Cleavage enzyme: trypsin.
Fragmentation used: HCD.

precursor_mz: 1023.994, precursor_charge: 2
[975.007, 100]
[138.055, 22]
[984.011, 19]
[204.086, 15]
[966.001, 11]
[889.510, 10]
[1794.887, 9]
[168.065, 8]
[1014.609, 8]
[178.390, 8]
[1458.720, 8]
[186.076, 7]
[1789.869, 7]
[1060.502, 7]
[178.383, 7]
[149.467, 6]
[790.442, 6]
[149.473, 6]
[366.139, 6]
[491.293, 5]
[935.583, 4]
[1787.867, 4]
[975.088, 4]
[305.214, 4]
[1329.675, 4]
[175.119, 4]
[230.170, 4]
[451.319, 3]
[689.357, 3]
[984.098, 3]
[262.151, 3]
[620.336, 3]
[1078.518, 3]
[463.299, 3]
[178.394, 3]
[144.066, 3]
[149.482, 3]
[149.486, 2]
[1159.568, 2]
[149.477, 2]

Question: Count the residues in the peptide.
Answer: 14 residues in total.

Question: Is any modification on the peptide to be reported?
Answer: Yes. To be listed: a TMTpro tag on the N-terminus and phosphorylation on S3.

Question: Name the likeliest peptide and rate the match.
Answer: [TMTpro]-WES[Phospho]QQDVSQTLVSR
How sure: 0.99
Lower-ranked matches: none

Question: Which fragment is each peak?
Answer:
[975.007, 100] [parent-H3PO4(2+)]
[138.055, 22] [n/a]
[984.011, 19] [n/a]
[204.086, 15] [n/a]
[966.001, 11] [n/a]
[889.510, 10] [y8]
[1794.887, 9] [n/a]
[168.065, 8] [n/a]
[1014.609, 8] [n/a]
[178.390, 8] [n/a]
[1458.720, 8] [y13-H3PO4]
[186.076, 7] [n/a]
[1789.869, 7] [n/a]
[1060.502, 7] [b6-H3PO4]
[178.383, 7] [n/a]
[149.467, 6] [n/a]
[790.442, 6] [y7]
[149.473, 6] [n/a]
[366.139, 6] [n/a]
[491.293, 5] [b1]
[935.583, 4] [n/a]
[1787.867, 4] [n/a]
[975.088, 4] [n/a]
[305.214, 4] [whole tag]
[1329.675, 4] [y12-H3PO4]
[175.119, 4] [y1]
[230.170, 4] [n/a]
[451.319, 3] [n/a]
[689.357, 3] [b3-H3PO4]
[984.098, 3] [n/a]
[262.151, 3] [y2]
[620.336, 3] [b2]
[1078.518, 3] [n/a]
[463.299, 3] [a1]
[178.394, 3] [n/a]
[144.066, 3] [n/a]
[149.482, 3] [n/a]
[149.486, 2] [n/a]
[1159.568, 2] [b7-H3PO4]
[149.477, 2] [n/a]

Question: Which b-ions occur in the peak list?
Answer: b1 and b2.

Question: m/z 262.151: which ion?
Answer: The annotation at m/z 262.151 is y2, which stands for the last 2 residues (SR), charge 1+.

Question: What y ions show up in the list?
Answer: y1, y2, y7 and y8.

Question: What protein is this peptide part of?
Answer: Kinesin family member 13B (Kif13b, A0A286YCV9), residues 1407 to 1420.